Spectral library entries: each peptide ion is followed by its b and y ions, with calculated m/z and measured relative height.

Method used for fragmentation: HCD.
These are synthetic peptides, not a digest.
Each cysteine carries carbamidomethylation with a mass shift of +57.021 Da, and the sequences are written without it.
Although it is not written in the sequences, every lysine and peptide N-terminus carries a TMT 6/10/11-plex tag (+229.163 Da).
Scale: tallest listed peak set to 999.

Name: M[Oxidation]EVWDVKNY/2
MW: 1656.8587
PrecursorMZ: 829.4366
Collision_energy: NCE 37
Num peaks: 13
377.206 90 b_1
506.248 160 b_2
605.317 120 b_3
653.382 490 y_3
681.878 40 b_7 2+
752.450 999 y_4
791.396 70 b_4
867.477 390 y_5
906.423 200 b_5
1005.491 50 b_6
1053.557 539 y_6
1152.625 300 y_7
1281.668 190 y_8

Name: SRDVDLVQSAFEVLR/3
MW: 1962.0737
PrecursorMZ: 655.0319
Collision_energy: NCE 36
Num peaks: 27
175.119 170 y_1
288.203 30 y_2
294.669 140 b_3 2+
344.203 10 b_4 2+
387.271 100 y_3
401.716 999 b_5 2+
458.258 220 b_6 2+
507.793 180 b_7 2+
516.314 80 y_4
571.822 230 b_8 2+
588.330 10 b_3
615.338 150 b_9 2+
650.857 160 b_10 2+
663.382 130 y_5
724.391 110 b_11 2+
734.420 130 y_6
788.912 260 b_12 2+
802.426 110 b_5
821.452 340 y_7
838.446 70 b_13 2+
915.510 90 b_6
949.510 280 y_8
1014.578 60 b_7
1048.579 60 y_9
1142.637 20 b_8
1161.663 230 y_10
1375.758 30 y_12

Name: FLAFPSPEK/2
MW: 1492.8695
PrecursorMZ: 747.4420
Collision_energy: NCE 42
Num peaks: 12
376.276 420 y_1
377.239 889 b_1
490.323 819 b_2
505.318 70 y_2
561.360 999 b_3
602.371 749 y_3
689.403 190 y_4
708.428 330 b_4
786.456 709 y_5
933.524 160 y_6
1004.561 70 y_7
1117.646 30 y_8

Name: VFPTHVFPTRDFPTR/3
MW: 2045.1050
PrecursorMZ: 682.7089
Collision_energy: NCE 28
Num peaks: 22
175.119 379 y_1
329.239 195 b_1
373.219 46 y_3
406.237 356 b_5 2+
455.771 253 b_6 2+
476.307 138 b_2
495.262 34 y_8 2+
520.288 896 y_4
529.305 80 b_7 2+
568.796 23 y_9 2+
618.330 46 y_10 2+
635.315 34 y_5
674.407 207 b_4
686.860 34 y_11 2+
706.406 46 b_10 2+
763.919 999 b_11 2+
785.910 138 y_13 2+
811.466 46 b_5
837.454 57 b_12 2+
859.444 184 y_14 2+
910.535 46 b_6
936.504 103 b_14 2+

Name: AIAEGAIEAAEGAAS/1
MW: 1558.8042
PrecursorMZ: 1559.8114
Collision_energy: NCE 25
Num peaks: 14
301.207 100 b_1
414.291 260 b_2
485.328 220 b_3
614.371 519 b_4
671.393 190 b_5
742.430 569 b_6
855.514 959 b_7
984.556 949 b_8
1055.593 979 b_9
1126.631 729 b_10
1255.673 999 b_11
1312.695 350 b_12
1383.732 669 b_13
1454.769 509 b_14

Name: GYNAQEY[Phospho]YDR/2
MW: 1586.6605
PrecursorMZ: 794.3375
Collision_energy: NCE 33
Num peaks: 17
175.119 999 y_1
287.192 170 b_1
290.146 70 y_2
450.255 180 b_2
453.209 60 y_3
564.298 220 b_3
635.335 160 b_4
696.239 180 y_4
763.394 250 b_5
825.281 50 y_5
892.436 270 b_6
1024.377 110 y_7
1135.466 100 b_7
1138.420 60 y_8
1298.529 30 b_8
1301.483 50 y_9
1413.556 270 b_9

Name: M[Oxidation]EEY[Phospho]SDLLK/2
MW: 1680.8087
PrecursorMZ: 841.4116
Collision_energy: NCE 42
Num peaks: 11
376.276 999 y_1
377.206 90 b_1
489.360 360 y_2
506.248 30 b_2
602.444 519 y_3
635.291 30 b_3
717.471 110 y_4
804.503 110 y_5
1047.532 40 y_6
1080.379 30 b_6
1176.575 20 y_7

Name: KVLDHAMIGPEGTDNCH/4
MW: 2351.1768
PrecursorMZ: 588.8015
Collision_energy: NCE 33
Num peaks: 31
156.077 230 y_1
294.218 10 b_1 2+
316.107 70 y_2
343.752 10 b_2 2+
351.227 689 b_5 3+
374.906 579 b_6 3+
400.294 30 b_3 2+
418.586 90 b_7 3+
430.150 80 y_3
456.281 10 b_8 3+
457.807 999 b_4 2+
465.175 160 y_8 2+
475.288 40 b_9 3+
493.685 50 y_9 2+
507.639 10 b_10 3+
526.337 819 b_5 2+
545.177 60 y_4
550.653 10 b_11 3+
561.855 929 b_6 2+
587.428 10 b_1
627.376 430 b_7 2+
646.225 40 y_5
683.918 70 b_8 2+
703.246 190 y_6
712.428 90 b_9 2+
799.581 10 b_3
832.289 60 y_7
914.608 30 b_4
929.342 70 y_8
986.363 100 y_9
1099.447 20 y_10

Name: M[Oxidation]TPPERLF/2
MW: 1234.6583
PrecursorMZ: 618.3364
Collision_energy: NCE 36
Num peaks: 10
166.086 90 y_1
279.170 40 y_2
377.206 60 b_1
435.271 120 y_3
478.253 100 b_2
479.255 110 b_6 2+
661.367 50 y_5
758.420 999 y_6
801.401 40 b_5
859.467 230 y_7

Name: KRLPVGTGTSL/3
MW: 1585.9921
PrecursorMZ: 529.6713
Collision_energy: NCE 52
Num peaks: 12
132.102 999 y_1
219.134 500 y_2
294.218 68 b_1 2+
372.268 272 b_2 2+
428.810 68 b_3 2+
477.337 114 b_4 2+
526.871 79 b_5 2+
555.382 170 b_6 2+
587.428 114 b_1
605.905 68 b_7 2+
634.416 45 b_8 2+
743.529 23 b_2

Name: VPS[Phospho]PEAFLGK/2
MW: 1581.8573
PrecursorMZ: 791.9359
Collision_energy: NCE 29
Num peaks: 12
329.239 999 b_1
376.276 40 y_1
433.297 120 y_2
495.795 10 y_7 2+
546.381 70 y_3
593.290 40 b_3
627.820 70 y_9 2+
693.450 60 y_4
764.487 60 y_5
819.385 10 b_5
990.582 220 y_7
1254.633 80 y_9

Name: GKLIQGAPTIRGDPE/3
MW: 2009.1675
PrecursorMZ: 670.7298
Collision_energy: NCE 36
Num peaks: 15
245.113 666 y_2
322.728 200 b_2 2+
379.270 599 b_3 2+
435.812 866 b_4 2+
499.842 666 b_5 2+
528.352 732 b_6 2+
563.871 999 b_7 2+
662.921 400 b_9 2+
719.463 133 b_10 2+
862.499 67 y_14 2+
870.618 67 b_4
883.538 67 b_13 2+
884.447 333 y_8
1012.506 266 y_10
1140.564 133 y_11

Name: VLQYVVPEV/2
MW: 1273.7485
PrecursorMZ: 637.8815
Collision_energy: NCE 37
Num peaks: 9
247.129 80 y_2
329.239 160 b_1
344.182 869 y_3
442.323 180 b_2
443.250 40 y_4
570.381 599 b_3
733.445 999 b_4
832.513 849 b_5
931.581 300 b_6

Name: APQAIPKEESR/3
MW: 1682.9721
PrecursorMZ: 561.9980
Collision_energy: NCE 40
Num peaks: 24
175.119 380 y_1
262.151 729 y_2
301.207 879 b_1
391.194 170 y_3
398.260 30 b_2
487.777 310 y_6 2+
520.236 50 y_4
526.319 410 b_3
544.319 70 y_7 2+
579.838 110 y_8 2+
582.879 30 b_7 2+
597.356 679 b_4
643.867 90 y_9 2+
647.400 80 b_8 2+
692.393 999 y_10 2+
710.440 240 b_5
711.922 170 b_9 2+
755.438 100 b_10 2+
877.494 40 y_5
974.547 709 y_6
1087.631 90 y_7
1158.668 150 y_8
1286.727 50 y_9
1383.779 30 y_10